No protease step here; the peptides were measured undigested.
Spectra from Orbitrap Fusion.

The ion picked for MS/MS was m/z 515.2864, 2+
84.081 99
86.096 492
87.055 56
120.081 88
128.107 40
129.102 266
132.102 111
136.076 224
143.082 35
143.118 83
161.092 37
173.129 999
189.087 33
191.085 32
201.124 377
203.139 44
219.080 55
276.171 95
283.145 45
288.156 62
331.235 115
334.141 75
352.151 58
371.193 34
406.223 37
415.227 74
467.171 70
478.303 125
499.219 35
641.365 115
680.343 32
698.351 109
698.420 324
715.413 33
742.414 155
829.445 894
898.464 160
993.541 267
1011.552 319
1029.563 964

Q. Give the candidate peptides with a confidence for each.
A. SLSTYFKAL
Match confidence: 0.99

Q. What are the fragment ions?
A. y1 +L = 132.102; y2 +A = 203.139; y3 +K = 331.235; y4 +F = 478.303; y5 +Y = 641.365; y6 +T = 742.414; y7 +S = 829.445; y7 2+ = 415.227; b2 +SL = 201.124; b3 +S = 288.156; b8 = 898.464; y7-H2O 2+ = 406.223; b4-H2O = 371.193; a2 = 173.129; precursor = 1029.563; int ST-CO = 161.092; int ST = 189.087; int FK = 276.171; int STY-H2O = 334.141; int STY = 352.151; int STYF = 499.219; imm(K-NH3) = 84.081; imm(L/I) = 86.096; imm(F) = 120.081; imm(Y) = 136.076